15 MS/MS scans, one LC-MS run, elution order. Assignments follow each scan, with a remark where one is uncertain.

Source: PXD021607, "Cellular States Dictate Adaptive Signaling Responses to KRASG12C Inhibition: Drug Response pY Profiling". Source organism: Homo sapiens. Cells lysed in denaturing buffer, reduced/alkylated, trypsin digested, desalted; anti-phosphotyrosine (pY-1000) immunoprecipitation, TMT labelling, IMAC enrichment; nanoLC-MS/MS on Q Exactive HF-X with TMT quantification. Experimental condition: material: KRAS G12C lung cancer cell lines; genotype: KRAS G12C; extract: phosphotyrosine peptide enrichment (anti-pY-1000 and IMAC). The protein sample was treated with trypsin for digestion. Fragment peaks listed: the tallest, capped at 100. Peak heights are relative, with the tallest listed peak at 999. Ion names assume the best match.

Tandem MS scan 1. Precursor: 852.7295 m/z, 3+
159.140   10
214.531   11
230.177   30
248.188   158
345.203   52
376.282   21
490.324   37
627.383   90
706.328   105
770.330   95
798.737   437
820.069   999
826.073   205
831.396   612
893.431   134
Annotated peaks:
y1 +K[TMT6plex] 376.282
y2 +N 490.324
y3 +H 627.383
y9++ 893.431
b1 +[TMT6plex]-D 345.203
b4 +M[Oxidation]YD 770.330
b4-CH4SO 706.328
Candidate sequences:
- [TMT6plex]-DM[Oxidation]YDK[TMT6plex]EY[Phospho]Y[Phospho]SVHNK[TMT6plex] picked at isotope +1: 0.80

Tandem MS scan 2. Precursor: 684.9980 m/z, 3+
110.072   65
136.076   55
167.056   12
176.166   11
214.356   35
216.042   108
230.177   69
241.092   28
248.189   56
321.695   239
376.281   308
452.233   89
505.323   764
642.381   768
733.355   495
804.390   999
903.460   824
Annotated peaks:
y1 +K[TMT6plex] 376.281
y2 +E 505.323
y3 +H 642.381
y3++ 321.695
b5 733.355
b6 +A 804.390
b7 +V 903.460
imm. H 110.072
imm. Y 136.076
imm. Y(ph) 216.042
Candidate sequences:
- [TMT6plex]-NC[Carbamidomethyl]TAGAVY[Phospho]TYHEK[TMT6plex] picked at isotope +1: 0.50
- [TMT6plex]-NC[Carbamidomethyl]TAGAVYTY[Phospho]HEK[TMT6plex] picked at isotope +1: 0.35
- [TMT6plex]-NC[Carbamidomethyl]TAGAVYT[Phospho]YHEK[TMT6plex] picked at isotope +1: 0.05
The peaks do not settle the modification site.

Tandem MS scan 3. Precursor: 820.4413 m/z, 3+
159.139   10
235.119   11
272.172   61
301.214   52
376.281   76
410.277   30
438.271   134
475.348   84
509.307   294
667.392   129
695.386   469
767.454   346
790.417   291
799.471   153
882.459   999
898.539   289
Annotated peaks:
y1 +K[TMT6plex] 376.281
y2 +V 475.348
y4 +YE 767.454
y8++ 790.417
y10++ +PS 882.459
b2 +[TMT6plex]-AH 438.271
b3 +A 509.307
b4 +W 695.386
a2 410.277
a4 667.392
Candidate sequences:
- [TMT6plex]-AHAWPSPY[Phospho]K[TMT6plex]DYEVK[TMT6plex] picked at isotope +1: 0.85
PTMs: a TMT 6/10/11-plex tag on the N-terminus, phosphorylation on Y8, a TMT 6/10/11-plex tag on K9 and a TMT 6/10/11-plex tag on K14
Monoisotopic mass: 2457.2702 Da

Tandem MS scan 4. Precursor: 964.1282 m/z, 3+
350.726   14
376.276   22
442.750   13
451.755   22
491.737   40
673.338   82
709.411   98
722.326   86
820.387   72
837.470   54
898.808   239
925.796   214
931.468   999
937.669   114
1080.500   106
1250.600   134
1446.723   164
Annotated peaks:
y1 +K[TMT6plex] 376.276
y4 +GFE 709.411
y5 +Q 837.470
y6 +Y[Phospho] 1080.500
y8 +GI 1250.600
y10 +PV 1446.723
b4++ 350.726
b6++ +S[Phospho]D 491.737
b11++ 722.326
b13++ +PV 820.387
b6-H3PO4++ 442.750
b11-H3PO4++ 673.338
Candidate sequences:
- [TMT6plex]-ASRRS[Phospho]DSASSEPVGIY[Phospho]QGFEK[TMT6plex] picked at isotope +1: 0.60
- [TMT6plex]-AS[Phospho]RRSDSASSEPVGIY[Phospho]QGFEK[TMT6plex] picked at isotope +1: 0.15
- [TMT6plex]-ASRRSDSAS[Phospho]SEPVGIY[Phospho]QGFEK[TMT6plex] picked at isotope +1: 0.05
The peaks do not settle the modification site.

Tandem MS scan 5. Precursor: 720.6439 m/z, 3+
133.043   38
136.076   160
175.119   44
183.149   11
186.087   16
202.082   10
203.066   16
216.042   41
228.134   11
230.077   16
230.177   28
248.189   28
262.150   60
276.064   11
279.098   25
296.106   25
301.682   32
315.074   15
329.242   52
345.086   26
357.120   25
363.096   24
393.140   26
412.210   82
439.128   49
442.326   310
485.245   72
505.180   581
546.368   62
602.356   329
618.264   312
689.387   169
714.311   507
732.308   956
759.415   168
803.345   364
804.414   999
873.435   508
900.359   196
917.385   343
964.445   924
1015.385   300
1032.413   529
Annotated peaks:
y1 +R 175.119
y2 +S 262.150
y3 +Y[Phospho] 505.180
y4 +I 618.264
y5 +N 732.308
y6 +A 803.345
y7 +N 917.385
y8 +D 1032.413
b1 +[TMT6plex]-V 329.242
b2 +I 442.326
b3 +C[Carbamidomethyl] 602.356
b4 +S 689.387
b5 +D 804.414
b6 +C[Carbamidomethyl] 964.445
y7-NH3 900.359
y8-NH3 1015.385
precursor-H2O+++ 714.311
int(NA) 186.087
int(DN-CO) 202.082
int(SD) 203.066
int(NI) 228.134
int(DN) 230.077
int(DC[Carbamidomethyl]) 276.064
int(YD) 279.098
int(C[Carbamidomethyl]SD-H2O) 345.086
int(IY[Phospho]) 357.120
int(C[Carbamidomethyl]SD) 363.096
int(YDN) 393.140
int(DC[Carbamidomethyl]Y) 439.128
imm. C(cam) 133.043
imm. Y 136.076
imm. Y(ph) 216.042
Candidate sequences:
- [TMT6plex]-VIC[Carbamidomethyl]SDC[Carbamidomethyl]YDNANIY[Phospho]SR picked at isotope +1: 0.99
PTMs: a TMT 6/10/11-plex tag on the N-terminus, carbamidomethylation on C3, carbamidomethylation on C6 and phosphorylation on Y13
Monoisotopic mass: 2157.9063 Da

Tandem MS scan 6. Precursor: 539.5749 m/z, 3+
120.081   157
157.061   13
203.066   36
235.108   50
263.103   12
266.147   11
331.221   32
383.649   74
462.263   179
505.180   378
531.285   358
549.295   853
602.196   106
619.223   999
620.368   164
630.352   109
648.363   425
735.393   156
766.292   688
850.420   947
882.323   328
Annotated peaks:
y3 +Y[Phospho]SR 505.180
y4 +N 619.223
y5 +F 766.292
y5++ 383.649
b1 +[TMT6plex]-T 331.221
b2 +M 462.263
b3 +S 549.295
b4 +V 648.363
b5 +S 735.393
b6 +D 850.420
y4-NH3 602.196
b3-H2O 531.285
b4-H2O 630.352
a4 620.368
int(SD) 203.066
int(DF-CO) 235.108
int(DF) 263.103
imm. F 120.081
Candidate sequences:
- [TMT6plex]-TMSVSDFNY[Phospho]SR picked at isotope +1: 0.98
PTMs: a TMT 6/10/11-plex tag on the N-terminus and phosphorylation on Y9
Monoisotopic mass: 1614.6952 Da

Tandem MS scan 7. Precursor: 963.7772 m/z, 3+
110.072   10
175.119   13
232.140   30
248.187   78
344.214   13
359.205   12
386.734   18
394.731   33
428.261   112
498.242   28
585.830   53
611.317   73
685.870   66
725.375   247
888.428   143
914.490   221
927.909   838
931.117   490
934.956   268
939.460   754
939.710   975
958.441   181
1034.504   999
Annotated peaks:
y1 +R 175.119
y2 +G 232.140
y4 +HE 498.242
y8 1034.504
b1 +[TMT6plex]-N 344.214
b8++ 611.317
b13++ 927.909
imm. H 110.072
Candidate sequences:
- [TMT6plex]-NIAMYRNEGFY[Phospho]ADPYLYHEGR picked at isotope +1: 0.80
- [TMT6plex]-NIAMY[Phospho]RNEGFYADPYLYHEGR picked at isotope +1: 0.10
The peaks do not settle the modification site.

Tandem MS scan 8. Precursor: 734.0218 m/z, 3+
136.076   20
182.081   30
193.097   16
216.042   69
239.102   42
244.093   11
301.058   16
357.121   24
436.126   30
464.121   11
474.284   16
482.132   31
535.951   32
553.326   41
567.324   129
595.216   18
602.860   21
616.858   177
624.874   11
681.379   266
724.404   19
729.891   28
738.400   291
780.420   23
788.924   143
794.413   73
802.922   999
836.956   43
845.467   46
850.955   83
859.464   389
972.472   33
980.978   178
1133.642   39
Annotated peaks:
y1 +Y 182.081
y2 +G 239.102
y3 +Y[Phospho] 482.132
y4 +I 595.216
b5++ 474.284
b6 +W 1133.642
b6++ 567.324
b7++ +V 616.858
b8++ +E 681.379
b9++ +N 738.400
b10++ +E 802.922
b11++ +I 859.464
b12++ +Y[Phospho] 980.978
y3-H2O 464.121
b9-NH3++ 729.891
b10-NH3++ 794.413
b11-NH3++ 850.955
b12-NH3++ 972.472
int(EN) 244.093
int(Y[Phospho]G) 301.058
int(IY[Phospho]) 357.121
imm. Y 136.076
imm. Y(ph) 216.042
Candidate sequences:
- [TMT6plex]-SK[TMT6plex]ESGWVENEIY[Phospho]GY picked at isotope +1: 0.99
PTMs: a TMT 6/10/11-plex tag on the N-terminus, a TMT 6/10/11-plex tag on K2 and phosphorylation on Y12
Monoisotopic mass: 2198.0339 Da

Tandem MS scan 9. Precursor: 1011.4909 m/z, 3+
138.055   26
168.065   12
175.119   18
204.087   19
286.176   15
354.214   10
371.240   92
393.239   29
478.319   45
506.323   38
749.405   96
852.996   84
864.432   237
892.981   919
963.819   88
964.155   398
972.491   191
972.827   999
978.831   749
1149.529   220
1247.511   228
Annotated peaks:
y1 +R 175.119
y3 +PV 371.240
y7++ 478.319
y14++ 892.981
b1 +[TMT6plex]-Y 393.239
b2 +L 506.323
b4 +QD 749.405
b5 +D 864.432
b8 +T[Phospho]SD 1247.511
y3-NH3 354.214
b8-H3PO4 1149.529
Candidate sequences:
- [TMT6plex]-YLQDDT[Phospho]SDPTY[Phospho]TSSLGGK[TMT6plex]IPVR picked at isotope +1: 0.45
- [TMT6plex]-YLQDDTS[Phospho]DPTY[Phospho]TSSLGGK[TMT6plex]IPVR picked at isotope +1: 0.25
The peaks do not settle the modification site.

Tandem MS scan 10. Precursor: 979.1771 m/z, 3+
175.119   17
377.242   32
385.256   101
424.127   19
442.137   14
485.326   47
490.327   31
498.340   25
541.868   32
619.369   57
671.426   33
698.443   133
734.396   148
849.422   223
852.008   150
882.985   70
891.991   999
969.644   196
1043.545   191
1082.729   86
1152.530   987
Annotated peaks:
y1 +R 175.119
y3 +PI 385.256
y4 +I 498.340
y7 +GGK[TMT6plex] 969.644
y7++ 485.326
y8 +L 1082.729
y8++ 541.868
y11++ +TSA 671.426
y14++ +PTY[Phospho] 891.991
y17++ +TSD 1043.545
b1 +[TMT6plex]-F 377.242
b2 +L 490.327
b3 +E 619.369
b4 +D 734.396
b5 +D 849.422
b8 +TSD 1152.530
y14-H2O++ 882.985
int(PTY[Phospho]-H2O) 424.127
int(PTY[Phospho]) 442.137
Candidate sequences:
- [TMT6plex]-FLEDDTSDPTY[Phospho]TSALGGK[TMT6plex]IPIR picked at isotope +1: 0.90
PTMs: a TMT 6/10/11-plex tag on the N-terminus, phosphorylation on Y11 and a TMT 6/10/11-plex tag on K18
Monoisotopic mass: 2933.4829 Da

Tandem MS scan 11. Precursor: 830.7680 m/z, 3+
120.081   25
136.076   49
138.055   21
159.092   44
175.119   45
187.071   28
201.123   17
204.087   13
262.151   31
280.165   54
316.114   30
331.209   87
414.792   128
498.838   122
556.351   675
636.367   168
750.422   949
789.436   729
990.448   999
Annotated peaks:
y1 +R 175.119
y2 +S 262.151
y8 990.448
b3++ +[TMT6plex]-LK[TMT6plex]Q 414.792
b5++ +PA 498.838
b6++ +D 556.351
b7++ +C[Carbamidomethyl] 636.367
b9++ +LD 750.422
int(AD) 187.071
imm. Y 136.076
Candidate sequences:
- [TMT6plex]-LK[TMT6plex]QPADC[Carbamidomethyl]LDGLY[Phospho]ALMSR picked at isotope +1: 0.90
PTMs: a TMT 6/10/11-plex tag on the N-terminus, a TMT 6/10/11-plex tag on K2, carbamidomethylation on C7 and phosphorylation on Y12
Monoisotopic mass: 2488.2625 Da

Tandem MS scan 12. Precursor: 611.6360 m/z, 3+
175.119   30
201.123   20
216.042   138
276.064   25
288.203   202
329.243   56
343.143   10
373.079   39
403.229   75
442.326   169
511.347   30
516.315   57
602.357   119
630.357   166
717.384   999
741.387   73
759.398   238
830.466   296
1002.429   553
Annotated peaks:
y1 +R 175.119
y2 +L 288.203
y3 +D 403.229
y4 +L 516.315
y5 +N 630.357
y6 +E 759.398
y7 +Y[Phospho] 1002.429
b1 +[TMT6plex]-V 329.243
b2 +I 442.326
b3 +C[Carbamidomethyl] 602.357
b4 +D 717.384
b5 +I 830.466
y6-H2O 741.387
int(C[Carbamidomethyl]D) 276.064
int(Y[Phospho]E) 373.079
imm. Y(ph) 216.042
Candidate sequences:
- [TMT6plex]-VIC[Carbamidomethyl]DIY[Phospho]ENLDLR picked at isotope +1: 0.99
PTMs: a TMT 6/10/11-plex tag on the N-terminus, carbamidomethylation on C3 and phosphorylation on Y6
Monoisotopic mass: 1830.8790 Da

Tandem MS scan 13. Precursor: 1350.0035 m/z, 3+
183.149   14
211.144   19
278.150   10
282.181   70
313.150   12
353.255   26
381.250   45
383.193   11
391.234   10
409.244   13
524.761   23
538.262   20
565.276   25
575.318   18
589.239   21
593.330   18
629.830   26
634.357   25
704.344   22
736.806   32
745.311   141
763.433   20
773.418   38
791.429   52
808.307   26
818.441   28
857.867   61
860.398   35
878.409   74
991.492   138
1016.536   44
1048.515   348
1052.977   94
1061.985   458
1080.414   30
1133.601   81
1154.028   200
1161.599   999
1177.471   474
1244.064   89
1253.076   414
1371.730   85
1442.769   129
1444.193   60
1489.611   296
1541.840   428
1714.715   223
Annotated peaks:
y5 565.276
y6 +Y[Phospho] 808.307
y9 +GSQ 1080.414
y10 +P 1177.471
y10++ 589.239
y14 1489.611
y14++ 745.311
y17 +GPA 1714.715
y17++ 857.867
y21++ 1061.985
y23++ +PS 1154.028
y25++ +PT 1253.076
b5 704.344
b7 +SS 878.409
b8 +I 991.492
b9 +G 1048.515
b10 +I 1161.599
b12 +PI 1371.730
b13 +A 1442.769
b14 +V 1541.840
y21-H2O++ 1052.977
y25-H2O++ 1244.064
b7-H2O 860.398
a10 1133.601
int(IP-CO) 183.149
int(IP) 211.144
int(PIA) 282.181
int(APGS) 313.150
int(IGIP) 381.250
int(PTPS) 383.193
int(PPTI) 409.244
int(PSPPTI) 593.330
Candidate sequences:
- [TMT6plex]-ENSGSSSIGIPIAVPTPSPPTIGPAPGSAPGSQY[Phospho]GTMTR picked at isotope +2: 0.90
PTMs: a TMT 6/10/11-plex tag on the N-terminus and phosphorylation on Y34
Monoisotopic mass: 4044.9707 Da

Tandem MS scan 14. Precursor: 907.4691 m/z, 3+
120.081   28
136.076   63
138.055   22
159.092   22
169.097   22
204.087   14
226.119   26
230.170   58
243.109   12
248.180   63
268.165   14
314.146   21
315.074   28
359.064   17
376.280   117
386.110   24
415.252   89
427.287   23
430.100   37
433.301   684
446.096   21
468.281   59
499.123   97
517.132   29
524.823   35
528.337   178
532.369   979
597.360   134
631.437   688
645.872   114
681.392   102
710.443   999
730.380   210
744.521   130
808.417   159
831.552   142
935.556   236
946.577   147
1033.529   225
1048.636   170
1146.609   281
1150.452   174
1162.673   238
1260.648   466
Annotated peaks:
y1 +K[TMT6plex] 376.280
y2 +G 433.301
y3 +V 532.369
y4 +V 631.437
y5 +L 744.521
y6 +S 831.552
y7 +D 946.577
y11++ 730.380
b2 +[TMT6plex]-NA 415.252
b3 +I 528.337
b5 +S[Phospho]L 808.417
b7 +PQ 1033.529
b8 +L 1146.609
b9 +N 1260.648
b4-H3PO4 597.360
b5-H3PO4 710.443
b7-H3PO4 935.556
b8-H3PO4 1048.636
b9-H3PO4 1162.673
int(PQ) 226.119
int(NQ) 243.109
int(NQA) 314.146
int(AY[Phospho]) 315.074
int(Y[Phospho]D) 359.064
int(AAY[Phospho]) 386.110
int(AY[Phospho]D) 430.100
int(Y[Phospho]DS) 446.096
int(AY[Phospho]DS) 517.132
imm. Y 136.076
cleaved tag 230.170
Candidate sequences:
- [TMT6plex]-NAIS[Phospho]LPQLNQAAY[Phospho]DSLVVGK[TMT6plex] picked at isotope +1: 0.99
PTMs: a TMT 6/10/11-plex tag on the N-terminus, phosphorylation on S4, phosphorylation on Y13 and a TMT 6/10/11-plex tag on K20
Monoisotopic mass: 2718.3800 Da

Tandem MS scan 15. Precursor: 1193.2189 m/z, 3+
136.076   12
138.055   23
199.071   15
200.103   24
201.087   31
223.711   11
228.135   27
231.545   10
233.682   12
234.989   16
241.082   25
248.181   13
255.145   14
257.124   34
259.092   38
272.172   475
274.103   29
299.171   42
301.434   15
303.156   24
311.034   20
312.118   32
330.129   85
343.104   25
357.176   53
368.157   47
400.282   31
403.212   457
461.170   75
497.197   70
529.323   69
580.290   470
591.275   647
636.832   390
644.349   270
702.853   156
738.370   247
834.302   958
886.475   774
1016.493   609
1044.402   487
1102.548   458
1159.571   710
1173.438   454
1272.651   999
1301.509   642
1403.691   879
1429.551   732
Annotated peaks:
y2 +PR 272.172
y3 +M 403.212
y5 +GM 591.275
y6 +Y[Phospho] 834.302
b2 +[TMT6plex]-VA 400.282
b3 +E 529.323
b4 +D 644.349
b6 +LE 886.475
b8 +SE 1102.548
b9 +G 1159.571
b10 +L 1272.651
b11 +M 1403.691
y2-NH3 255.145
y8-H2O 1044.402
y9-NH3 1173.438
y10-NH3 1301.509
y11-NH3 1429.551
int(QA) 200.103
int(AE) 201.087
int(VQ) 228.135
int(EE-H2O) 241.082
int(QQ) 257.124
int(EE) 259.092
int(SEG) 274.103
int(VQA) 299.171
int(AEE-H2O) 312.118
int(AEE) 330.129
int(VY[Phospho]) 343.104
int(EVQ) 357.176
int(MAEE) 461.170
imm. Y 136.076
Candidate sequences:
- [TMT6plex]-VAEDLESEGLMAEEVQAVQQQEVY[Phospho]GMMPR picked at isotope +2: 0.80
- [TMT6plex]-VAEDLESEGLMAEEVQ[Deamidated]AVQQQEVY[Phospho]GMMPR picked at isotope +1: 0.10
Deamidation and a 13C precursor both add about 1 Da.